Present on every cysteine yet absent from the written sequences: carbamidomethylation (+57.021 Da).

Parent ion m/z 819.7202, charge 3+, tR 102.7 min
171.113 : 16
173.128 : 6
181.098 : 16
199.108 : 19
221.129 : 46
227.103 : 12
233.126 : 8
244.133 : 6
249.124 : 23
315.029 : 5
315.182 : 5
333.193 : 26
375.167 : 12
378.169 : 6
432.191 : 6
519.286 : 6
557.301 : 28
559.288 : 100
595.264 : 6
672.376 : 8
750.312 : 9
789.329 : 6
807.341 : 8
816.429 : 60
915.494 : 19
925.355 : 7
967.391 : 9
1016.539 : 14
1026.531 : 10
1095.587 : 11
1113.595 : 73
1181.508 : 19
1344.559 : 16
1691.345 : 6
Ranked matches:
1. TFEGPM[Oxidation]AGPYNYPTVGSIPEWK (0.99)
Mods: oxidation on M6
Theoretical neutral mass: 2456.1358 Da
Backbone bonds with an ion: 11 of 21
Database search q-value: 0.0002
Species: Ramazzottius varieornatus
Measured neutral mass: 2456.139 Da
Order not fixed by the main ion series: T1-F2, G4-A7, P9-Y12, G16-S17, P19-E20, W21-K22
Interpreted peaks:
mz,ion
171.11,internal-PT-CO
181.10,internal-PT-H2O
199.11,internal-PT
221.13,a2
227.10,internal-PE
249.12,b2
315.18,y2-H2O
333.19,y2
375.17,internal-PYN
378.17,b3
432.19,internal-GPYN
557.30,y10^2
559.29,y4
672.38,y5
750.31,b7
789.33,b8-H2O
807.34,b8
816.43,y7
915.49,y8
1016.54,y9
1095.59,y10-H2O
1113.60,y10
1344.56,b12

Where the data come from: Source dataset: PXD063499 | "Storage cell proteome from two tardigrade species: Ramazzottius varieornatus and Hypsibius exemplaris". Species listed for the study: Ramazzottius varieornatus and Hypsibius exemplaris. Conditions of this sample: material: storage cells; treatment: starved 48 h. Digestion: trypsin. The measurements used Orbitrap Exploris 480 as the mass spectrometer and HCD for fragmentation.